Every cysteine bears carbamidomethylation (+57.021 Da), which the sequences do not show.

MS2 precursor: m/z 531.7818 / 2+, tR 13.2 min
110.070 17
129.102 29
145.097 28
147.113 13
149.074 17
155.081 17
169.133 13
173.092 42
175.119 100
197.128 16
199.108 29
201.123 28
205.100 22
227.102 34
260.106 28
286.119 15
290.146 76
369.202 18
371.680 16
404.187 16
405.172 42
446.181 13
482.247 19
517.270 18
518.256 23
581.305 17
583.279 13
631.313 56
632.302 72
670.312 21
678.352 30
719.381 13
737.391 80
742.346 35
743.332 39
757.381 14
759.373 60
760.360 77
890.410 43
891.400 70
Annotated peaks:
147.113 y(1)+ +K
737.391 y(7)+
369.202 y(7)++
482.247 y(9)++ +PE
197.128 b(2)+ +VP
129.102 y(1)-H2O+
719.381 y(7)-H2O+
169.133 a(2)+
110.070 H immonium
Proposed sequence: VPEPEGLGHK
P(correct): 0.90
Not ruled out: nothing close
Calculated monoisotopic mass: 1061.5506 Da
Mass error: -1.4 ppm
Bond coverage: 4 of 9
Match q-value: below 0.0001
Source protein: Plectin (PLEC, A0A3Q1NIP5)
Protein positions: 8-17
Protein's organism: Bos taurus
Precursor neutral mass: 1061.549 Da
Order not shown by the fragments: P4-H9
Another precursor seems to contribute: ATMQNLNDR, 2+, precursor 531.75. Ions: b(2)+ 173.092, y(1)+ 175.119, y(2)+ 290.146, y(3)+ 404.187, y(4)+ 517.270, y(5)+ 631.313, y(6)+ 759.373, y(7)+ 890.410

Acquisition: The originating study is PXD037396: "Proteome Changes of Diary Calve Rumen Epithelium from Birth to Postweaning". Taxon: Bos taurus. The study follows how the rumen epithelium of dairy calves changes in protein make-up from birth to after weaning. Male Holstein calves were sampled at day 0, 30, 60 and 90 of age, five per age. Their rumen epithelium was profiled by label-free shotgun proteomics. The sample was digested using trypsin. The peptide ions were fragmented by HCD; the mass spectrometer was Q Exactive HF.